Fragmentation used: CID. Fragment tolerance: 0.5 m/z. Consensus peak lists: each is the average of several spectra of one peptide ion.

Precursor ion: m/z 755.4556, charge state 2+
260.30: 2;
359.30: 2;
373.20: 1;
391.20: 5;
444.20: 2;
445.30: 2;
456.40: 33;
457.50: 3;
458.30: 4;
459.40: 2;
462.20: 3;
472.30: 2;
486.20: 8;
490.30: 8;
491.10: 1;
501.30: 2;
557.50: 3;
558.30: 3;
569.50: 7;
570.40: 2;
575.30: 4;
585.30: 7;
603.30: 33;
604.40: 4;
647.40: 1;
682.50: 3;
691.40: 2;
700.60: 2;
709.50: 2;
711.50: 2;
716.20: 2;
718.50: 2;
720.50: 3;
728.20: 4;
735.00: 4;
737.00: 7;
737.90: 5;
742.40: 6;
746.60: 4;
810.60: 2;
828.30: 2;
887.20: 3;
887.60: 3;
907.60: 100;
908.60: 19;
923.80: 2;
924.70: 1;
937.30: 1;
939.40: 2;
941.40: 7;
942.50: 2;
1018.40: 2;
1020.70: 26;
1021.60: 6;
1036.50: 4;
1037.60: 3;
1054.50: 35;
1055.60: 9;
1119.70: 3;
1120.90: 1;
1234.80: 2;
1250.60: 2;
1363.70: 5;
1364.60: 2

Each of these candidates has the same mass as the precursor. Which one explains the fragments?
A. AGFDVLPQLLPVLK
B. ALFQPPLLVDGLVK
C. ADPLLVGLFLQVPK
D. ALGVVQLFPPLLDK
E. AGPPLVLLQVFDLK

The answer is A. In terms of matched b and y ions, the counts are 20 for A, 3 for B, 3 for C, 5 for D and 4 for E.

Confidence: 99%
What each peak is: 907.60 (y8) | 1054.50 (b10) | 456.40 (y4) | 603.30 (b6) | 1020.70 (y9) | 908.60 (y8 M+1) | 1055.60 (b10 M+1) | 490.30 (b5) | 585.30 (b6-H2O) | 569.50 (y5) | 941.40 (b9) | 1021.60 (y9 M+1) | 391.20 (b4) | 1036.50 (b10-H2O) | 746.60 (parent-H2O(2+)) | 575.30 (a6) | 604.40 (b6 M+1) | 1119.70 (y10) | 457.50 (y4 M+1) | 462.20 (a5) | 1250.60 (b12) | 472.30 (b5-H2O) | 810.60 (y7) | 691.40 (y12(2+)) | 942.50 (b9 M+1) | 570.40 (y5 M+1) | 359.30 (y3) | 491.10 (b5 M+1)